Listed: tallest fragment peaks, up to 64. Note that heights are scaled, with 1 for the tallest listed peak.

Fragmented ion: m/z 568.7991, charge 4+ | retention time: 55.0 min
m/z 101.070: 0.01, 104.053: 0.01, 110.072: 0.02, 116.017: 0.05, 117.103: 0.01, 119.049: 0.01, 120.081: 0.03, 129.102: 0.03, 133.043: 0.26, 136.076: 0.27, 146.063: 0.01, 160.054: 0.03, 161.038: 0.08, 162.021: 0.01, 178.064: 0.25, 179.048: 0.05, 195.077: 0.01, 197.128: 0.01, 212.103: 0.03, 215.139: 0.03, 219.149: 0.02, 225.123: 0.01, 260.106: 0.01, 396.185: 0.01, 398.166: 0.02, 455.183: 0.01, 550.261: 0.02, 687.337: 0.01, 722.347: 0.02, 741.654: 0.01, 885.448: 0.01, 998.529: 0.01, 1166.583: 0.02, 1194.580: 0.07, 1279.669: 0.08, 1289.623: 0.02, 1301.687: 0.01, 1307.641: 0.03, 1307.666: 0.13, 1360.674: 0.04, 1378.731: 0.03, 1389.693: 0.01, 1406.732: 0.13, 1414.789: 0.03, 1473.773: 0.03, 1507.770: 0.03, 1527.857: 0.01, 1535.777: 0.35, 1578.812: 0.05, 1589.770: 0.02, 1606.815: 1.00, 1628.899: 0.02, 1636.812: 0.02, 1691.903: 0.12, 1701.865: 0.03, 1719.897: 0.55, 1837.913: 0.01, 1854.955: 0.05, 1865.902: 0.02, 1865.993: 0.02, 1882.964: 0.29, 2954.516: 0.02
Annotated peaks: 101.070 immonium Q; 110.072 immonium H; 120.081 immonium F; 133.043 immonium C(cam); 136.076 immonium Y; 160.054 y1-H2O+; 178.064 y1+; 219.149 a2+; 885.448 y15++; 998.529 b17++; 1166.583 a10+; 1194.580 b10+; 1279.669 a11+; 1307.666 b11+; 1378.731 a12+; 1406.732 b12+; 1535.777 b13+; 1578.812 a14+; 1606.815 b14+; 1691.903 a15+; 1719.897 b15+; 1854.955 a16+; 1882.964 b16+
Peptide: FVKQHLC[+57.0215]GSHLVEALYLVC[+57.0215]-[-0.9840] - almost certain
Modifications: carbamidomethylation on C7, carbamidomethylation on C19 and amidation on the C-terminus; Molecular formula: C103H162N28O26S2; Mass error: +0.7 ppm; Explained intensity: 82%; Bonds covered: 10 of 18; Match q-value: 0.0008; From protein: Insulin-2 (Ins2, P01326); Neutral mass: 2271.167 Da; Residues the ladder does not order: F1-Q4, H5-H10

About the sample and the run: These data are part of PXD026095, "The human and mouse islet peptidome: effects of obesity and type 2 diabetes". Species in the dataset: Homo sapiens and Mus musculus. No protease was added before measurement. MS used: Q Exactive.